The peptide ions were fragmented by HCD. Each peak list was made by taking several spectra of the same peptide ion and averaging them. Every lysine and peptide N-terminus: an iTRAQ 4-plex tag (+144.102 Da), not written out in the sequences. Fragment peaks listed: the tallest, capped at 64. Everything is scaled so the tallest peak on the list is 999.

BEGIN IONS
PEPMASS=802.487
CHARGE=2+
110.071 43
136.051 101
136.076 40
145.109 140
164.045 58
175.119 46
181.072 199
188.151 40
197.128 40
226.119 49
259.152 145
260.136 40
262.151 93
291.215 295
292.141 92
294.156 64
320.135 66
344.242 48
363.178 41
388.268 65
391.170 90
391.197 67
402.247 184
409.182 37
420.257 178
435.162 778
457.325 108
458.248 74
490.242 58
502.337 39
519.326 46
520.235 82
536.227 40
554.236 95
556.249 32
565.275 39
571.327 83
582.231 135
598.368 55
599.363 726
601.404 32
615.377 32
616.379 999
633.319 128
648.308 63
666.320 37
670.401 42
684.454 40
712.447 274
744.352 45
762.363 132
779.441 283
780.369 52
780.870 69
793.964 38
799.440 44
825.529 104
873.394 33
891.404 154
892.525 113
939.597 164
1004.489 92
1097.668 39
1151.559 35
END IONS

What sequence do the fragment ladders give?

With m/z 802.487 and charge 2+, the precursor has a neutral mass of 1602.959 Da.

The y ladder begins at 19.018 (water plus a proton) and is read from the C-terminus:
y1 291.215: +272.197 = K(+144.10)
y2 420.257: +129.042 = E
y3 519.326: +99.069 = V
y4 616.379: +97.053 = P
y5 779.441: +163.062 = Y
y6 892.525: +113.084 = L/I
From the final y ion to the full peptide (MH+): 711.44 = an unassigned stretch

b ladder, starting at 1.007 for a proton, read from the N-terminus:
b1 259.152: +258.145 = N with the terminal +144.10
b(n) 599.363: +340.211 = an unassigned stretch
b(n) 712.447: +113.084 = L/I
b(n) 825.529: +113.082 = L/I

What the steps support is N[gap 340.211]LLYPVEK; they leave the rest open. Read L as L or I.

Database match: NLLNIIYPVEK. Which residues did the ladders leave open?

Gap 340.211 -> LLN (340.211)
Its calculated mass is 1602.959 Da, and the precursor gives 1602.959.

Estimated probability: 99%
Assigned peaks: {"136.076": "Y immonium", "145.109": "whole tag", "197.128": "int(PV)", "259.152": "b(1)", "291.215": "y(1)", "344.242": "a(2)", "402.247": "y(2)-18", "420.257": "y(2)", "457.325": "a(3)", "519.326": "y(3)", "598.368": "y(4)-18", "599.363": "b(4)", "616.379": "y(4)", "684.454": "a(5)", "712.447": "b(5)", "779.441": "y(5)", "825.529": "b(6)", "892.525": "y(6)"}